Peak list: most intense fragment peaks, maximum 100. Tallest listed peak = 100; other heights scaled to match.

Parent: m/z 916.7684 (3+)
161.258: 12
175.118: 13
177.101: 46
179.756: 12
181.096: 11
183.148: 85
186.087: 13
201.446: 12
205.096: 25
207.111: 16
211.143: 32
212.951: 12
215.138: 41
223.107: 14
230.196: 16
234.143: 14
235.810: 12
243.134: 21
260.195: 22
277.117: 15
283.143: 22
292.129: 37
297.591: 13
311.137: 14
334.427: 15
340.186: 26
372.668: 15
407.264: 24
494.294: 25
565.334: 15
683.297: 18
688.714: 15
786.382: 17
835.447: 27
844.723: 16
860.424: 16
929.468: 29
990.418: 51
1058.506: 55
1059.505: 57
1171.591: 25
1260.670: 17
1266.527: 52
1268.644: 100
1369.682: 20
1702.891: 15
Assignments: y2 at 260.195; y3 at 407.264; y4 at 494.294; y5 at 565.334; y8 at 929.468; y9 at 1058.506; y10 at 1171.591; y11 at 1268.644; y12 at 1369.682; b2 at 205.096; b3 at 292.129; b8 at 990.418; b10 at 1266.527; b5-H2O++ at 283.143; a2 at 177.101; internal PI-CO at 183.148; internal PI at 211.143; internal LT at 215.138; internal EL at 243.134; internal FE at 277.117; internal YF at 311.137; internal PIE at 340.186; y9 iso1 at 1059.505
Putative IDs: {"GFSYKDEYFELTPIENSYASFLK": "very strong, 99%"}
Modifications: none | Chemical formula: C130H182N26O40 | Cleavages seen: 13 of 22 | Source protein: Branched-chain-amino-acid aminotransferase (Fjoh_4770, A5FAK5) | Residues whose order the peaks leave open: G1-F2, Y4-Y8, F9-E10, N16-Y18, L22-K23

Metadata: Taxon: Flavobacterium johnsoniae UW101. Recorded for this sample: strain: UW101; material: soluble fraction; extract: SDS-PAGE gel bands, trypsin digest. The peptides result from digestion with trypsin. Analysis was carried out on Orbitrap Fusion Lumos.